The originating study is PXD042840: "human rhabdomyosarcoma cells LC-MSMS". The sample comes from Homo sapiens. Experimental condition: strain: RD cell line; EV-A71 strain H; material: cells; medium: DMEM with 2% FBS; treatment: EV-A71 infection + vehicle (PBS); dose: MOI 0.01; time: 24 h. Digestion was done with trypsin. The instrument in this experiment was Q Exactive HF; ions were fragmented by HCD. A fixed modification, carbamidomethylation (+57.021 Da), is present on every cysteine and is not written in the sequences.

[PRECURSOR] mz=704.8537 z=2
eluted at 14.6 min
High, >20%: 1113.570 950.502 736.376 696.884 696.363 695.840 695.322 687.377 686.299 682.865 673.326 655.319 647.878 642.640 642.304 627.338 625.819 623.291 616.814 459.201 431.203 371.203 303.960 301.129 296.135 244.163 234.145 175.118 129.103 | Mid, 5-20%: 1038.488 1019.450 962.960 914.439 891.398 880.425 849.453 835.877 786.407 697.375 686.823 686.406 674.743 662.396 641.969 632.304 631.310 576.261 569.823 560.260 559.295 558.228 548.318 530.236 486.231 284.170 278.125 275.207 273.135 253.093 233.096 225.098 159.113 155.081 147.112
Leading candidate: TGHYTLIHDHSK
P(correct): 0.99
Modifications: none
Molecular formula: C62H93N19O19
Precursor error: +2.4 ppm
Backbone bonds with an ion: 10 of 11
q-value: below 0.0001
Source protein: Prolyl 3-hydroxylase OGFOD1 (OGFOD1, Q8N543)
Residues: 444-455
Observed mass: 1407.693 Da
Assignments: 129.103 = y1-H2O; 147.112 = y1; 225.098 = internal HS; 234.145 = y2; 253.093 = internal HD; 273.135 = internal HY-CO; 278.125 = b3-H2O; 296.135 = b3; 301.129 = internal HY; 371.203 = y3; 431.203 = a4; 459.201 = b4; 486.231 = y4; 616.814 = y10-H2O++; 623.291 = y5; 625.819 = y10++; 655.319 = b6-H2O; 673.326 = b6; 695.840 = p-H2O++; 736.376 = y6; 786.407 = b7; 849.453 = y7; 950.502 = y8; 1038.488 = b9; 1113.570 = y9